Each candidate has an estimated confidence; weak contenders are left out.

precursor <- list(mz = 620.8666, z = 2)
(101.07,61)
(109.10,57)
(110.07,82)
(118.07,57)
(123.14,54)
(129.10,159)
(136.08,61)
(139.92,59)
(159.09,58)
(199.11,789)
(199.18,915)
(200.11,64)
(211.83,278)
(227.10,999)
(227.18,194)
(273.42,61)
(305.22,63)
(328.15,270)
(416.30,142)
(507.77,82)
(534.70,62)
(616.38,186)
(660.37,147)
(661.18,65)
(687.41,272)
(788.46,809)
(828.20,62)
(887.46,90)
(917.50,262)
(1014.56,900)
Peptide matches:
1. LLPETAAEIRK: 99%
Mods: none | Calculated monoisotopic mass: 1239.7187 Da | Precursor error: -0.0 ppm | Intensity explained: 80% | Cleavages seen: 6 of 10 | Protein: 3-methylmercaptopropionyl-CoA dehydrogenase (acaD, Q0KEG1) | Protein positions: 569-579 | Measured neutral mass: 1239.719 Da | Order taken from the database: A7-E8, I9-K11
Fragment matches: y1-H2O at 129.10; internal PE-CO at 199.11; a2 at 199.18; internal PE at 227.10; b2 at 227.18; internal PET at 328.15; y3 at 416.30; y5 at 616.38; y6 at 687.41; y7 at 788.46; y8 at 917.50; y9 at 1014.56

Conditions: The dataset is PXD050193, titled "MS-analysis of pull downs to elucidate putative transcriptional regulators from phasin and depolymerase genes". Source species: Cupriavidus necator H16. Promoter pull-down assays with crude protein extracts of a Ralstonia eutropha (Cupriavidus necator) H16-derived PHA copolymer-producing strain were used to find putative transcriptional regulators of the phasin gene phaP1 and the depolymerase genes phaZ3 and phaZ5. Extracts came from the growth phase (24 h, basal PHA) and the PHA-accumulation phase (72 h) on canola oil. Protease used: trypsin. Source instrument: Q Exactive HF. Peaks come from MaxQuant's processed lists, in which most multiply charged fragments are given as 1+.